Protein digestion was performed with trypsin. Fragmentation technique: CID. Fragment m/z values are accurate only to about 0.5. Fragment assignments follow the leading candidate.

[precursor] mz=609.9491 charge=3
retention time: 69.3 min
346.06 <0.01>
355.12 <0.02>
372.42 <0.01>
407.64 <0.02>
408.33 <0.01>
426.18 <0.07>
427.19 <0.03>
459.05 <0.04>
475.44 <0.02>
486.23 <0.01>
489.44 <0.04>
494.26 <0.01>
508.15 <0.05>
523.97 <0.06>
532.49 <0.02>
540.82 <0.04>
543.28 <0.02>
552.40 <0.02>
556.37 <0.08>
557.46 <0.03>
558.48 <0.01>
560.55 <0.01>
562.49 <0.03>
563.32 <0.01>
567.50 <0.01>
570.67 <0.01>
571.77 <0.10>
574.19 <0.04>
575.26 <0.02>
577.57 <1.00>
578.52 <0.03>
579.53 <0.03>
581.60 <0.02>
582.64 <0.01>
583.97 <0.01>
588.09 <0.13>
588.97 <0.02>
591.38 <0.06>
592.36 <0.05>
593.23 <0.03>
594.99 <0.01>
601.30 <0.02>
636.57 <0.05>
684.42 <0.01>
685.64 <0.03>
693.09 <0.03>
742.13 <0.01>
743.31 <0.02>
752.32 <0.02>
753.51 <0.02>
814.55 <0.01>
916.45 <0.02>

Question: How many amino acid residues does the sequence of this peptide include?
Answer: It contains 15 residues.

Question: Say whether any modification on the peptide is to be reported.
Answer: Yes. The peptide carries the following: cyclisation to pyroglutamate on the N-terminus and phosphorylation on S9.

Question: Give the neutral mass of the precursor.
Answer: M = (m/z − 1.00728) × 3 = 1826.825 Da.

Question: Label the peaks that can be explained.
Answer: 556.37 y5, 426.18 y7^2, 407.64 b7^2, 588.09 b5-H2O or b10-H3PO4^2, 577.57 precursor-H3PO4^3, 557.46 y5 M+1

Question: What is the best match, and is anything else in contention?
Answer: (-17.03)-QPHLFHAYS(+79.97)QPGVQR
Reliability: secure

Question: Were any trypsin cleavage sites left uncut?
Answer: None.

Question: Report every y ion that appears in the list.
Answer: y5 and y7.

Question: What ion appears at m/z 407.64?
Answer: The peak at m/z 407.64 belongs to b7^2, i.e. the first 7 residues (QPHLFHA), charge 2+.